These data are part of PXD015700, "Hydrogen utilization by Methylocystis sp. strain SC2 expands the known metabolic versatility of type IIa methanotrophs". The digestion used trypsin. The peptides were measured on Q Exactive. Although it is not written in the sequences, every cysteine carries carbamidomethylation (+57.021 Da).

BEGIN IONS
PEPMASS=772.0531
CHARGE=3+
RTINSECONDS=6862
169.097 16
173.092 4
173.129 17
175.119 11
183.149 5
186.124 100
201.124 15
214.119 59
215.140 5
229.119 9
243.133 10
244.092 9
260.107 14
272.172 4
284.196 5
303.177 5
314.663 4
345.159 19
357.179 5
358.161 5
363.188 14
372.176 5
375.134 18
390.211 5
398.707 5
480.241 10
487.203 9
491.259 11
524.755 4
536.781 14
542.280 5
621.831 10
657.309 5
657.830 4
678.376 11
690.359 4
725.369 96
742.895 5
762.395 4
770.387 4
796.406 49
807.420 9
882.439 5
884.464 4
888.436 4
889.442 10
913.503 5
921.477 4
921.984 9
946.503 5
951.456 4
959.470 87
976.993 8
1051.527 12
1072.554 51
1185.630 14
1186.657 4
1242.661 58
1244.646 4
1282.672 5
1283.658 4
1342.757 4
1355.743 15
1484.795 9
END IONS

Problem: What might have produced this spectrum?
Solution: NVMQDLEELGLIYAPHTSAGR
Posterior probability: 0.99

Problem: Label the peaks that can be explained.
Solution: a2 (186.12), y7 (725.37), y9 (959.47), b2 (214.12), y12 (1242.66), y10 (1072.55), y8 (796.41), b3 (345.16), int. MQD (375.13), int. AP (169.10), int. DL-CO (201.12), y13 (1355.74), y10++ (536.78), int. MQ (260.11), y11 (1185.63), y7++ (363.19), y13++ (678.38), y5 (491.26), y1 (175.12), y9++ (480.24), y12++ (621.83), int. LE (243.13), y14 (1484.80), int. DL (229.12), int. DLEE (487.20), int. QD (244.09), y17++ iso1 (921.98), y15++ (807.42), y18-NH3++ (976.99), int. LEE (372.18), y4 (390.21), y14++ (742.90), int. LGL (284.20), int. QDL (357.18), y3 (303.18), int. LE-CO (215.14), int. DLE (358.16), y8++ (398.71), y6++ (314.66), y17++ (921.48)

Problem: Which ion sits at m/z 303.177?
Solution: The annotation at m/z 303.177 is y3, which stands for the last 3 residues (AGR), charge 1+.

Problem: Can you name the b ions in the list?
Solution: b2 and b3.

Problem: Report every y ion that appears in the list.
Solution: y1, y3, y4, y5, y6, y7, y8, y9, y10, y11, y12, y13, y14, y15 and y17.